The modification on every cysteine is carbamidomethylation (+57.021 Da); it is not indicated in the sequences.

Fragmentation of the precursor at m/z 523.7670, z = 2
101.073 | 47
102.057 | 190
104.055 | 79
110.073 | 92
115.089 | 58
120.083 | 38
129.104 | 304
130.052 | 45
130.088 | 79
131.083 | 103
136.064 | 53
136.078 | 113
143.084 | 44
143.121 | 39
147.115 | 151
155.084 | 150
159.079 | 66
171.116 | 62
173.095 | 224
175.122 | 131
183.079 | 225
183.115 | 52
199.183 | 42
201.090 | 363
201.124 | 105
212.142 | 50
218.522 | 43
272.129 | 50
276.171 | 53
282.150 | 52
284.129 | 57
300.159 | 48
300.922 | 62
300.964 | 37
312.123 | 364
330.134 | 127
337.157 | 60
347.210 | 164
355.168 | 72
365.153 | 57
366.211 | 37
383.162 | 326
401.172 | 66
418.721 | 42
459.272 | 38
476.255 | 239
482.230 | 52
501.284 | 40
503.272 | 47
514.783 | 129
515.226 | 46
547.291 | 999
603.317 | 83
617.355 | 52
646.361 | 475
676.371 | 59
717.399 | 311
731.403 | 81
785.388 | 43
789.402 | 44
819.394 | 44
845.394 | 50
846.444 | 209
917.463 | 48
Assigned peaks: y_1+ +R = 175.122 | y_2+ +T = 276.171 | y_3+ +A = 347.210 | y_4+ +E = 476.255 | y_5+ +A = 547.291 | y_6+ +V = 646.361 | y_7+ +A = 717.399 | y_8+ +E = 846.444 | b_2+ +EA = 201.090 | b_3+ +E = 330.134 | b_4+ +A = 401.172 | b_2-H2O+ = 183.079 | b_3-H2O+ = 312.123 | b_4-H2O+ = 383.162 | b_5-H2O+ = 482.230 | a_1+ = 102.057 | a_2+ = 173.095 | internal AV-CO = 143.121 | internal AV = 171.116 | internal AEA = 272.129 | internal EAV-H2O = 282.150 | internal EAV = 300.159
Peptide: EAEAVAEATR
Estimated confidence: firm, 99%
Chemical formula: C42H71N13O18 | Precursor error: +14.7 ppm | Explained intensity: 62% | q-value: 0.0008

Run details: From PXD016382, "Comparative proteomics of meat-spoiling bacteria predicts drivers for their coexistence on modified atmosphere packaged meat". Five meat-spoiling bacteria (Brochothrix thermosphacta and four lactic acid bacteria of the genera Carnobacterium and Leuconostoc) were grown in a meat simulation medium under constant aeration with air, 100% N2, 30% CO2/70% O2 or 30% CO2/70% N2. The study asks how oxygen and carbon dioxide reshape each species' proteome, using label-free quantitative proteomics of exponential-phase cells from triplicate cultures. Experimental condition: material: bacterial cells; medium: meat simulation medium; time: exponential growth phase. Digestion protease: trypsin. Peptides were fragmented with HCD and the spectra were recorded on Q Exactive HF-X.